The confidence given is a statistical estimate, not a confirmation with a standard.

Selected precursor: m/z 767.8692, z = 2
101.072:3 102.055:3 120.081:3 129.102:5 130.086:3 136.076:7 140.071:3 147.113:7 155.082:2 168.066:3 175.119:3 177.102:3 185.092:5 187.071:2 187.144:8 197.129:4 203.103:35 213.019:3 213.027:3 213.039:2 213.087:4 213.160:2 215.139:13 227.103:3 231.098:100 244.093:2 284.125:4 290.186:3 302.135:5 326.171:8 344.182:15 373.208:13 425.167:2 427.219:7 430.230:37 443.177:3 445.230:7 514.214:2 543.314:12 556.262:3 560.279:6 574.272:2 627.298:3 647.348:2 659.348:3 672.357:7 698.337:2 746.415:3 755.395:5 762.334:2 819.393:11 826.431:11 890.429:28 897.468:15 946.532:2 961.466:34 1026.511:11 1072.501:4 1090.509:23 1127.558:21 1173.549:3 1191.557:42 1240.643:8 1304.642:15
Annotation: 102.055 (imm. E), 129.102 (y1-H2O), 130.086 (y1-NH3), 147.113 (y1), 155.082 (GP internal), 187.144 (IT-CO internal), 197.129 (IT-H2O internal), 203.103 (a2), 213.087 (b2-H2O), 215.139 (IT internal), 227.103 (PE internal), 231.098 (b2), 284.125 (GPE internal), 302.135 (TEA internal), 326.171 (b3-H2O), 344.182 (b3), 373.208 (y3), 427.219 (b4-H2O), 430.230 (y4), 445.230 (b4), 543.314 (y5), 556.262 (b5-H2O), 574.272 (b5), 627.298 (b6-H2O), 672.357 (y6), 698.337 (b7-H2O), 755.395 (y7-CH4SO), 819.393 (y7), 826.431 (y8-CH4SO), 890.429 (y8), 897.468 (y9-CH4SO), 961.466 (y9), 1026.511 (y10-CH4SO), 1072.501 (y10-H2O), 1090.509 (y10), 1127.558 (y11-CH4SO), 1173.549 (y11-H2O), 1191.557 (y11), 1240.643 (y12-CH4SO), 1304.642 (y12)
First choice: TEITEAAM(ox)ELGPEK
Confidence: 0.99
Other candidates: -
Mass error: +0.4 ppm; Share of listed intensity explained: 88%; Bond coverage: 11 of 13

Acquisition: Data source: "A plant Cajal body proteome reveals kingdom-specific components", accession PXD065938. The biological source of the sample is Nicotiana benthamiana. Sample conditions: material: leaf; extract: streptavidin-enriched biotinylated proteins; treatment: biotin labelling; method: Q Exactive HF, top7; pooled peak list. The digesting enzyme was trypsin. Fragments with a clear isotope pattern were recalculated as singly charged ions.